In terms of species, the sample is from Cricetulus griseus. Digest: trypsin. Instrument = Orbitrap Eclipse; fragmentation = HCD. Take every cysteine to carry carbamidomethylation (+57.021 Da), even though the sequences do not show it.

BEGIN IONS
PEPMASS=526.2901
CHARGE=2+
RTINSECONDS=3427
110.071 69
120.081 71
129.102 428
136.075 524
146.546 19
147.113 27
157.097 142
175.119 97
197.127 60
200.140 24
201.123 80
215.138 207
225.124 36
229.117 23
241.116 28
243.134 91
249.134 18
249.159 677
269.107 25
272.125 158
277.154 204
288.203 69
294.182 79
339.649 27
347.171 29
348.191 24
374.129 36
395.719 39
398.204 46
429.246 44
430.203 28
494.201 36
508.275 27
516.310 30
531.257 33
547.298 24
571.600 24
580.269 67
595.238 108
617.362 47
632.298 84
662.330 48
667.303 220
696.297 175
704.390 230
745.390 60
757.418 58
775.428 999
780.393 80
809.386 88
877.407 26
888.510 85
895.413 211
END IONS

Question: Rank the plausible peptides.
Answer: YIASTVELR 0.99

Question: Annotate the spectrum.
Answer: Imm-Y at 136.075; y1 at 175.119; internal-TV at 201.123; internal-EL-CO at 215.138; internal-EL-H2O at 225.124; internal-VE at 229.117; internal-EL at 243.134; a2 at 249.159; b2 at 277.154; y2 at 288.203; b3 at 348.191; y4 at 516.310; y5 at 617.362; y6 at 704.390; y7-H2O at 757.418; y7 at 775.428; y8 at 888.510

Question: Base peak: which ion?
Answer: At m/z 775.428 the ion is y7, which denotes the last 7 residues (ASTVELR), charge 1+.

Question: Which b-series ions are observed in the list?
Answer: b2 and b3.